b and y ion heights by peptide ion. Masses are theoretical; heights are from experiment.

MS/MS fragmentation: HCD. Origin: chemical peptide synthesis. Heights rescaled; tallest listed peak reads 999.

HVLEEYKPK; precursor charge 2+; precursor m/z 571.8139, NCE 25
(147.11,40) [y1]
(237.13,859) [b2]
(244.17,420) [y2]
(350.22,90) [b3]
(372.26,40) [y3]
(479.26,60) [b4]
(498.76,50) [b8²⁺]
(503.28,30) [y8²⁺]
(535.32,100) [y4]
(608.30,110) [b5]
(664.37,50) [y5]
(771.37,140) [b6]
(793.41,140) [y6]
(899.46,280) [b7]
(906.49,999) [y7]
(1005.56,220) [y8]

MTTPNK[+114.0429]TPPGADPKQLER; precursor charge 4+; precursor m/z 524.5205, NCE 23
(233.10,70) [b2]
(334.14,30) [b3]
(385.73,689) [y6²⁺]
(394.19,40) [b6²⁺]
(403.22,200) [y11³⁺]
(444.72,80) [b7²⁺]
(493.24,40) [b8²⁺]
(507.27,30) [y9²⁺]
(517.61,10) [y13³⁺]
(555.80,390) [y10²⁺]
(587.98,190) [y15³⁺]
(604.33,999) [y11²⁺]
(621.66,210) [y16³⁺]
(640.99,10) [b17³⁺]
(654.85,80) [y12²⁺]
(655.34,200) [y17³⁺]
(663.31,70) [b12²⁺]
(770.45,40) [y6]
(787.38,20) [b6]
(881.47,10) [y15²⁺]
(888.42,110) [b7]

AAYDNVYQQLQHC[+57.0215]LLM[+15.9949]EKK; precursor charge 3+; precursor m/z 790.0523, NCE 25
(143.08,100) [b2]
(147.11,80) [y1]
(306.14,70) [b3]
(421.17,70) [b4]
(537.78,50) [y8²⁺]
(634.28,90) [b6]
(658.35,60) [y10²⁺]
(722.38,100) [y11²⁺]
(786.41,180) [y12²⁺]
(797.35,40) [b7]
(867.94,999) [y13²⁺]
(917.47,320) [y14²⁺]
(937.48,80) [y7]
(974.49,420) [y15²⁺]
(1032.01,619) [y16²⁺]
(1074.54,40) [y8]
(1113.54,599) [y17²⁺]
(1149.06,80) [y18²⁺]

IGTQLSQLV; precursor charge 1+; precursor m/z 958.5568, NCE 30
(118.09,60) [y1]
(272.16,140) [b3]
(400.22,999) [b4]
(513.30,450) [b5]
(600.34,210) [b6]
(728.39,549) [b7]
(841.48,310) [b8]

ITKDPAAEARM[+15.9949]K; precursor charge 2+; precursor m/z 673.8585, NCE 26
(215.14,60) [b2]
(343.23,90) [b3]
(445.23,80) [y8²⁺]
(458.26,829) [b4]
(502.75,40) [y9²⁺]
(521.29,90) [y4]
(566.79,490) [y10²⁺]
(600.81,40) [b11²⁺]
(617.32,280) [y11²⁺]
(650.33,30) [y5]
(697.39,30) [b7]
(721.37,50) [y6]
(889.46,999) [y8]
(1004.48,260) [y9]
(1132.58,90) [y10]

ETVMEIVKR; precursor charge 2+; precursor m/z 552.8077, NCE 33
(175.12,320) [y1]
(231.10,140) [b2]
(303.21,100) [y2]
(322.71,20) [y5²⁺]
(330.17,70) [b3]
(388.23,160) [y6²⁺]
(402.28,190) [y3]
(437.76,150) [y7²⁺]
(488.29,70) [y8²⁺]
(515.37,360) [y4]
(644.41,669) [y5]
(775.45,999) [y6]
(874.52,360) [y7]
(975.57,40) [y8]

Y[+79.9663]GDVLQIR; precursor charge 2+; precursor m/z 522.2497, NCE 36
(175.12,340) [y1]
(288.20,330) [y2]
(301.06,869) [b2]
(416.09,270) [b3]
(416.26,559) [y3]
(515.15,30) [b4]
(529.35,999) [y4]
(628.24,20) [b5]
(628.41,460) [y5]
(743.44,270) [y6]
(800.46,330) [y7]